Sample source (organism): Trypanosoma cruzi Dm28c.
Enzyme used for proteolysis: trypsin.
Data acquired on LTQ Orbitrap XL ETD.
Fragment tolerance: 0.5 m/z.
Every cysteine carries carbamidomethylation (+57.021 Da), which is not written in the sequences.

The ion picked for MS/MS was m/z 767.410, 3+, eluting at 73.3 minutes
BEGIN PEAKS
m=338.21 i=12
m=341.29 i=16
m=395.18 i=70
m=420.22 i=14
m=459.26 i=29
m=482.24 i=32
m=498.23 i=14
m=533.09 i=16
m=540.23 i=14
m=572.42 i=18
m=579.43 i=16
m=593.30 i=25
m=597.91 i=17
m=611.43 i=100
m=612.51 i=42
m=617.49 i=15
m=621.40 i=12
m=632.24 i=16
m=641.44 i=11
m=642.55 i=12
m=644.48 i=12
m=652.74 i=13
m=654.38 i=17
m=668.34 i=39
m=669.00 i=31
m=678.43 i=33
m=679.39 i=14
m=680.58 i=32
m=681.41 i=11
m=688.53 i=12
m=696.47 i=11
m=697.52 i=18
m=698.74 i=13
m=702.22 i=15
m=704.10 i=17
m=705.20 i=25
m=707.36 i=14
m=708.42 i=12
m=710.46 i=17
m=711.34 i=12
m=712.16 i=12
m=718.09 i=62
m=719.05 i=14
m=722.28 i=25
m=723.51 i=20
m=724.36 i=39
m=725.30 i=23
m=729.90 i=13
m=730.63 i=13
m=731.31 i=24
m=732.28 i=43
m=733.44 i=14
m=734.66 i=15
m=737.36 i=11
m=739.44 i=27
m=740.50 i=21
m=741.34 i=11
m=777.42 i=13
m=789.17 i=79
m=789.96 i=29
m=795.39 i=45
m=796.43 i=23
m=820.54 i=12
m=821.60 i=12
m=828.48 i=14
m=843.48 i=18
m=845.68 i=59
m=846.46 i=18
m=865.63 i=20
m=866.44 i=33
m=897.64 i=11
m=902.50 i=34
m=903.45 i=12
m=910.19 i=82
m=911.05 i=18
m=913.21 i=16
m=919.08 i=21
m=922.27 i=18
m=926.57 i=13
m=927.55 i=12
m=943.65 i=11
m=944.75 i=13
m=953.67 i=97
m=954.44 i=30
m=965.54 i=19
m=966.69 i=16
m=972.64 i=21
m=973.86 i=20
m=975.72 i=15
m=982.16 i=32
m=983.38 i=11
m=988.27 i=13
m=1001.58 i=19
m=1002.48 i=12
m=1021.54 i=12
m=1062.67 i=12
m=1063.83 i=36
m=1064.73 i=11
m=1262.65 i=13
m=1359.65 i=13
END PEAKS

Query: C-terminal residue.
Arginine, symbol R.

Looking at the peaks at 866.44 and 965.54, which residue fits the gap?
The observed gap, 99.10, agrees with the residue mass of valine (V), 99.07.

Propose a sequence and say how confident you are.
DDGEKVIPPSLALVAALESGYR
Match confidence: near certain
Not ruled out: none

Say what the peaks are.
338.21 y2; 395.18 y3; 482.24 y4; 593.30 y5-H2O; 611.43 y5; 612.51 y5 isotope; 668.34 b13++; 707.36 y6-NH3; 718.09 b14++; 724.36 y6; 725.30 y6 isotope; 777.42 y7-H2O; 789.17 b16++; 795.39 y7; 796.43 y7 isotope; 845.68 b17++; 866.44 y8; 910.19 b18++; 953.67 b19++; 965.54 y9; 982.16 b20++; 1063.83 b21++; 1262.65 y12

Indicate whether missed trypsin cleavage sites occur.
The peptide has 1, after K5.